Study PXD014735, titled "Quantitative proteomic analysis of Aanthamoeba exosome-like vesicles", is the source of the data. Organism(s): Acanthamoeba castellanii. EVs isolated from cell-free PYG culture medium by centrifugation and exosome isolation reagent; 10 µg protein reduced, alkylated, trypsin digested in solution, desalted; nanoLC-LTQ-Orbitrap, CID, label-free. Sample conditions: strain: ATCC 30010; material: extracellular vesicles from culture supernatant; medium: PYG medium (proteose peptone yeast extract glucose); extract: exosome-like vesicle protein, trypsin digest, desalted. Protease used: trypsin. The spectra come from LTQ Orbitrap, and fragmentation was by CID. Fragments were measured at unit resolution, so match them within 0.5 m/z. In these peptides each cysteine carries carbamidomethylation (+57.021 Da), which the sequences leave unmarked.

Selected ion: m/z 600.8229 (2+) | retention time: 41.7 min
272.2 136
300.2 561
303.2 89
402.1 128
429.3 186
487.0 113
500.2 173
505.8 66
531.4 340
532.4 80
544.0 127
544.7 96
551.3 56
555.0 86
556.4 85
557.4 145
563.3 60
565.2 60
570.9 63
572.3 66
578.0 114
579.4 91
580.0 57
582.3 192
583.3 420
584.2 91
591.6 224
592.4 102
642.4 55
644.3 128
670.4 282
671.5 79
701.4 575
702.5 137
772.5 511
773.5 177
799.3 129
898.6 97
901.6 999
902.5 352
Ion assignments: y3 at 303.2; y5 at 531.4; y6 at 644.3; y7 at 701.4; y8 at 772.5; y9 at 901.6; b2 at 300.2; b3 at 429.3; b4 at 500.2; b5 at 557.4; b6 at 670.4; b7 at 799.3; b8 at 898.6; a2 at 272.2; a6 at 642.4; y5 13C at 532.4; b6 13C at 671.5; y7 13C at 702.5; y8 13C at 773.5; y9 13C at 902.5
Candidate peptides: {"IWEAGIEVGAR": "99%"}
Formula: C54H85N15O16 | Calculated monoisotopic mass: 1199.6299 Da | Precursor error: +1.1 ppm | Intensity explained: 69% | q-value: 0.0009 | Source protein: Protein-glucosylgalactosylhydroxylysine glucosidase (ACA1_054500, L8H5C3) | Protein positions: 276-286 | Protein's organism: Acanthamoeba castellanii | Observed mass: 1199.631 Da | Order not shown by the fragments: I1-W2, G9-R11